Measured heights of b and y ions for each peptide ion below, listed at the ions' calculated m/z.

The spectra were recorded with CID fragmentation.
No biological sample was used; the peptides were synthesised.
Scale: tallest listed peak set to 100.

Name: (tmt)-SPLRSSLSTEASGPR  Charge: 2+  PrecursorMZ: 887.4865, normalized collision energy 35
(317.202) 7 [b1]
(329.193) 1 [y3]
(416.225) 3 [y4]
(487.262) 43 [y5]
(527.339) 4 [b3]
(579.838) 1 [b9^2]
(616.305) 3 [y6]
(624.321) 1 [y12^2]
(644.359) 12 [b10^2]
(679.878) 6 [b11^2]
(683.440) 10 [b4]
(717.353) 3 [y7]
(723.393) 7 [b12^2]
(729.389) 18 [y14^2]
(751.904) 12 [b13^2]
(770.472) 6 [b5]
(800.431) 19 [b14^2]
(804.385) 9 [y8]
(857.504) 100 [b6]
(917.469) 4 [y9]
(970.588) 4 [b7]
(1004.501) 7 [y10]
(1057.620) 4 [b8]
(1091.533) 24 [y11]
(1158.668) 3 [b9]
(1287.711) 46 [b10]
(1358.748) 9 [b11]
(1445.780) 7 [b12]
(1502.801) 12 [b13]
(1599.854) 12 [b14]

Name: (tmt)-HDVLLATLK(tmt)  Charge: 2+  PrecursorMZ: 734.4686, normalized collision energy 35
(367.229) 20 [b1]
(376.276) 36 [y1]
(482.256) 100 [b2]
(489.360) 24 [y2]
(490.292) 4 [b7^2]
(581.324) 44 [b3]
(590.407) 46 [y3]
(661.445) 64 [y4]
(694.409) 50 [b4]
(774.529) 48 [y5]
(807.493) 46 [b5]
(878.530) 37 [b6]
(887.613) 47 [y6]
(979.577) 11 [b7]
(986.681) 65 [y7]
(1092.661) 6 [b8]
(1101.708) 41 [y8]

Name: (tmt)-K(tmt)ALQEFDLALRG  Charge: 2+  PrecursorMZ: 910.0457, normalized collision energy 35
(345.224) 3 [y3]
(416.262) 4 [y4]
(524.775) 2 [y9^2]
(529.346) 89 [y5]
(581.317) 2 [y10^2]
(587.428) 40 [b1]
(588.363) 12 [b6^2]
(616.835) 3 [y11^2]
(644.373) 11 [y6]
(645.877) 75 [b7^2]
(658.465) 15 [b2]
(702.419) 31 [b8^2]
(737.937) 45 [b9^2]
(771.549) 16 [b3]
(791.441) 28 [y7]
(794.479) 17 [b10^2]
(872.530) 100 [b11^2]
(899.608) 8 [b4]
(920.484) 4 [y8]
(1028.651) 26 [b5]
(1048.542) 10 [y9]
(1161.626) 12 [y10]
(1175.719) 8 [b6]
(1232.663) 23 [y11]
(1290.746) 98 [b7]
(1403.830) 7 [b8]
(1474.867) 6 [b9]
(1587.951) 3 [b10]

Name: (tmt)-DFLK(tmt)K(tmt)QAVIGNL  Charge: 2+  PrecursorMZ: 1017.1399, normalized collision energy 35
(345.197) 4 [b1]
(492.266) 2 [b2]
(515.319) 1 [y5]
(586.356) 4 [y6]
(605.350) 1 [b3]
(714.969) 2 [y9^2]
(724.466) 27 [b6^2]
(759.984) 74 [b7^2]
(771.511) 1 [y10^2]
(809.518) 100 [b8^2]
(845.045) 28 [y11^2]
(866.060) 68 [b9^2]
(894.571) 14 [b10^2]
(951.593) 24 [b11^2]
(962.608) 7 [b4]
(1071.672) 6 [y8]
(1319.865) 4 [b5]
(1428.930) 4 [y9]
(1447.924) 2 [b6]
(1518.961) 2 [b7]
(1542.014) 1 [y10]
(1618.030) 1 [b8]
(1689.083) 4 [y11]

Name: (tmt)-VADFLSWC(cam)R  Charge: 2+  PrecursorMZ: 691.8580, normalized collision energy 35
(329.239) 15 [b1]
(335.150) 2 [y2]
(400.276) 7 [b2]
(515.303) 100 [b3]
(521.229) 3 [y3]
(608.261) 7 [y4]
(662.371) 12 [b4]
(721.345) 5 [y5]
(775.455) 16 [b5]
(862.487) 16 [b6]
(868.413) 97 [y6]
(983.440) 9 [y7]
(1048.567) 4 [b7]
(1054.477) 30 [y8]
(1208.597) 6 [b8]

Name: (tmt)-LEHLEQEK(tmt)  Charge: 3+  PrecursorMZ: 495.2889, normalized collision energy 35
(305.182) 45 [b3^2]
(317.192) 7 [y3^2]
(343.254) 4 [b1]
(361.724) 34 [b4^2]
(376.276) 53 [y1]
(381.713) 3 [y4^2]
(426.245) 100 [b5^2]
(438.255) 11 [y5^2]
(472.297) 26 [b2]
(490.274) 1 [b6^2]
(505.318) 41 [y2]
(506.785) 11 [y6^2]
(554.795) 26 [b7^2]
(571.306) 1 [y7^2]
(609.356) 86 [b3]
(633.377) 66 [y3]
(722.440) 19 [b4]
(762.419) 32 [y4]
(851.482) 11 [b5]
(875.504) 1 [y5]

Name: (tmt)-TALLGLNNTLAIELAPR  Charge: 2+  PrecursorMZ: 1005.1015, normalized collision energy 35
(331.218) 11 [b1]
(343.209) 4 [y3]
(402.255) 34 [b2]
(456.293) 18 [y4]
(515.339) 56 [b3]
(549.319) 1 [y10^2]
(585.336) 15 [y5]
(628.423) 45 [b4]
(662.883) 1 [y12^2]
(685.445) 36 [b5]
(698.420) 12 [y6]
(769.457) 18 [y7]
(798.529) 25 [b6]
(882.541) 12 [y8]
(912.572) 15 [b7]
(983.588) 17 [y9]
(1026.615) 10 [b8]
(1097.631) 18 [y10]
(1127.662) 10 [b9]
(1211.674) 45 [y11]
(1240.746) 13 [b10]
(1311.783) 18 [b11]
(1324.758) 21 [y12]
(1381.780) 100 [y13]
(1424.867) 14 [b12]
(1494.864) 45 [y14]
(1553.910) 13 [b13]
(1607.948) 16 [y15]
(1666.994) 7 [b14]
(1678.985) 13 [y16]
(1738.031) 8 [b15]
(1835.084) 2 [b16]

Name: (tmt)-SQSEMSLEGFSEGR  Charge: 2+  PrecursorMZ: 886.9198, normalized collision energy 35
(317.202) 10 [b1]
(361.183) 3 [y3]
(445.261) 16 [b2]
(448.215) 7 [y4]
(532.293) 12 [b3]
(595.283) 5 [y5]
(652.305) 100 [y6]
(661.335) 48 [b4]
(728.822) 2 [y13^2]
(781.348) 19 [y7]
(792.376) 35 [b5]
(879.408) 15 [b6]
(894.432) 9 [y8]
(981.464) 26 [y9]
(992.492) 26 [b7]
(1112.504) 41 [y10]
(1121.535) 83 [b8]
(1178.556) 18 [b9]
(1241.547) 14 [y11]
(1325.625) 21 [b10]
(1328.579) 26 [y12]
(1412.656) 9 [b11]
(1456.637) 12 [y13]
(1541.699) 23 [b12]
(1598.721) 14 [b13]